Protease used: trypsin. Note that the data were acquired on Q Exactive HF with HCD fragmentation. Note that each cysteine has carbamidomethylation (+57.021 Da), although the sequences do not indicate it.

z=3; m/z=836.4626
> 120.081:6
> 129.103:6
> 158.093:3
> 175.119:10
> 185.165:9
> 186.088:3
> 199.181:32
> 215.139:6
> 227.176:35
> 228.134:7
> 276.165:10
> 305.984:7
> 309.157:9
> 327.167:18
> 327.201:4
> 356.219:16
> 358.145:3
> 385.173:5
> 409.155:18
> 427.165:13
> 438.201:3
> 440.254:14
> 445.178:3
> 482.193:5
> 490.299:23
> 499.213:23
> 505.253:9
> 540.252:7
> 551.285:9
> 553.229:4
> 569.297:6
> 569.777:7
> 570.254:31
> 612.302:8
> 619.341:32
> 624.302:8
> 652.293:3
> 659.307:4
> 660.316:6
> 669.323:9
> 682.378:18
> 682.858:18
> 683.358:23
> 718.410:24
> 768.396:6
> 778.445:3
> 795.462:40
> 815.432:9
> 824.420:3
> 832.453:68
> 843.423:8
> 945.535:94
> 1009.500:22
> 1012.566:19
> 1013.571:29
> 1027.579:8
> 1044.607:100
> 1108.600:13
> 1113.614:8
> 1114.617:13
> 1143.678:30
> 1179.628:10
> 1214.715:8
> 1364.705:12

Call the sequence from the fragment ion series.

Neutral mass 2506.366 Da (precursor m/z 836.4626, 3+).

y-ion series, C-terminus onward, starting at 19.018 (water plus a proton):
y1 175.119: +156.101 = R
y2 276.165: +101.046 = T
y4 490.299: +214.134 = possibly L/I + T
y5 619.341: +129.042 = E
y6 718.410: +99.069 = V
y7 832.453: +114.043 = N
y8 945.535: +113.082 = L/I
y9 1044.607: +99.072 = V
y10 1143.678: +99.071 = V
y11 1214.715: +71.037 = A
Last y -> MH+ (whole peptide): 1292.66 = a gap (residues unknown)

b series, N-terminal residue first, counted from a proton (1.007):
b2 227.176: +226.169 = tentatively L/I + L/I
b3 356.219: +129.043 = E
b? 682.378: +326.159 = a gap (residues unknown)
b? 795.462: +113.084 = L/I
b? 1108.600: +313.138 = a gap (residues unknown)
b? 1179.628: +71.028 = A
b? 1364.705: +185.077 = possibly A + N, or G + Q

From b 1179.628, y 1214.715 and the neutral mass: 114.04 = N

These steps get as far as {226.169}E{326.159}L{313.138}ANAVVLNVE{214.134}TR, leaving the gaps open. L stands for leucine or isoleucine, which have the same mass.

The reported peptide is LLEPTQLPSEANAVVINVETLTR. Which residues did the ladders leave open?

226.169 = LL (calculated 226.168)
326.159 = PTQ (calculated 326.159)
313.138 = PSE (calculated 313.127)
214.134 = TL (calculated 214.132)
The peptide's calculated mass is 2506.364 Da.

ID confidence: very high, 99%
Annotated peaks:
1044.607,y9
945.535,y8
832.453,y7
795.462,b7
227.176,b2
619.341,y5
199.181,a2
570.254,int. PSEANA
1143.678,y10
718.410,y6
499.213,int. PSEAN
490.299,y4
682.378,b6
327.167,int. PTQ
356.219,b3
440.254,int. PTQL
1108.600,b10
1364.705,b13
276.165,y2
1179.628,b11
175.119,y1
309.157,int. PTQ-H2O
815.432,y7-NH3
1027.579,y9-NH3
1214.715,y11
228.134,int. IN
215.139,int. TL
385.173,int. PSEA
327.201,int. VIN
186.088,int. AN
158.093,y1-NH3